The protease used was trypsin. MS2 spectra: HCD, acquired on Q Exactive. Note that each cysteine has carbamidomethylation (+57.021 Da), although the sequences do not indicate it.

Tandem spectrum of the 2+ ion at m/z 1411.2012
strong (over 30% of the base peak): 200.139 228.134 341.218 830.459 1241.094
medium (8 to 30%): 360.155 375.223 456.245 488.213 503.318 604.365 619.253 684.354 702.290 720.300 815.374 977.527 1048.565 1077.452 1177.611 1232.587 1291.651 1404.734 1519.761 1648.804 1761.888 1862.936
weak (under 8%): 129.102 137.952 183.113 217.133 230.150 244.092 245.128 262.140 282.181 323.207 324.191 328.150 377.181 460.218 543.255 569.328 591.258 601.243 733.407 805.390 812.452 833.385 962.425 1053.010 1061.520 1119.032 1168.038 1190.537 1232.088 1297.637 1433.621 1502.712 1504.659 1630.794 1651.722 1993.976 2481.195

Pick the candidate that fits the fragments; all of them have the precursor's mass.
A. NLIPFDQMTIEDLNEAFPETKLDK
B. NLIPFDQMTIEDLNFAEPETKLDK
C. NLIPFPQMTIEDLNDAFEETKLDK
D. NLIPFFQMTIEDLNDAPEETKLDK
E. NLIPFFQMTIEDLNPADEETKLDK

Best fit: A
The matched b and y ions number 23 for A, 21 for B, 11 for C, 12 for D and 11 for E.

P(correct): 0.99
Fragment ions: 129.102: y1-H2O | 200.139: a2 | 217.133: internal PF-CO | 228.134: b2 | 230.150: internal TK | 244.092: internal DQ | 245.128: internal PF | 262.140: y2 | 323.207: b3-H2O | 324.191: b3-NH3 | 328.150: internal PET | 341.218: b3 | 360.155: internal PFD | 375.223: y3 | 456.245: internal PETK | 488.213: internal PFDQ | 503.318: y4 | 569.328: internal PETKL | 604.365: y5 | 619.253: internal PFDQM | 684.354: internal PETKLD | 720.300: internal PFDQMT | 733.407: y6 | 812.452: y7-H2O | 830.459: y7 | 977.527: y8 | 1048.565: y9 | 1053.010: y18-NH3++ | 1061.520: y18++ | 1119.032: y19++ | 1177.611: y10 | 1232.088: y21-H2O++ | 1232.587: y21-NH3++ | 1241.094: y21++ | 1291.651: y11 | 1297.637: y22++ | 1404.734: y12 | 1519.761: y13 | 1630.794: y14-H2O | 1648.804: y14 | 1761.888: y15 | 1862.936: y16 | 1993.976: y17 | 2481.195: y21